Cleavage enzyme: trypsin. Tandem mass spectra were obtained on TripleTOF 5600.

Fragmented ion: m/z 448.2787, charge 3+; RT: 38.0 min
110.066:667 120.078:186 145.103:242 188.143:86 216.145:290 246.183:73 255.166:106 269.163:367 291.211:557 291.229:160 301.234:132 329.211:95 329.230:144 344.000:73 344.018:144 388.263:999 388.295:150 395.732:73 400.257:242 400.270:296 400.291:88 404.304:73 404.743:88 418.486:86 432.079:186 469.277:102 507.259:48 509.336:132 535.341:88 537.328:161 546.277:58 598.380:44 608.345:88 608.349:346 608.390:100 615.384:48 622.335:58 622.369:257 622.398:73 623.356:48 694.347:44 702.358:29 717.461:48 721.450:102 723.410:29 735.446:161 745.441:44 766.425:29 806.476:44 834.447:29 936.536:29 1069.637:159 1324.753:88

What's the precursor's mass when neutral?
M = (m/z − 1.00728) × 3 = 1341.814 Da.

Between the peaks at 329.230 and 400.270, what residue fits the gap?
Gap of 71.040 observed, consistent with residue mass 71.037 for alanine (A).

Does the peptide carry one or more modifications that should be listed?
Yes, it carries an iTRAQ 4-plex tag on the N-terminus and an iTRAQ 4-plex tag on K10.

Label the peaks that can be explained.
  291.211 y1
  388.263 y2
  535.341 y3
  622.369 y4
  735.446 y5
  806.476 y6
  216.145 b1
  329.230 b2
  400.270 b3
  537.328 b4
  269.163 b4(2+)
  721.450 b6
  404.743 b7(2+)
  395.732 b7-18(2+)
  469.277 b8-18(2+)
  301.234 a2

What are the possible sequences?
[+144.1021]-ALAHALSFPK[+144.1021]
Confidence: 99%

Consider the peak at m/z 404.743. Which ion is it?
It is b7(2+) at m/z 404.743: the first 7 residues (ALAHALS), charge 2+.

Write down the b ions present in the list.
b1, b2, b3, b4, b6 and b7.

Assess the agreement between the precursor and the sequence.
Error in ppm: +9.7 (calculated m/z 448.2744).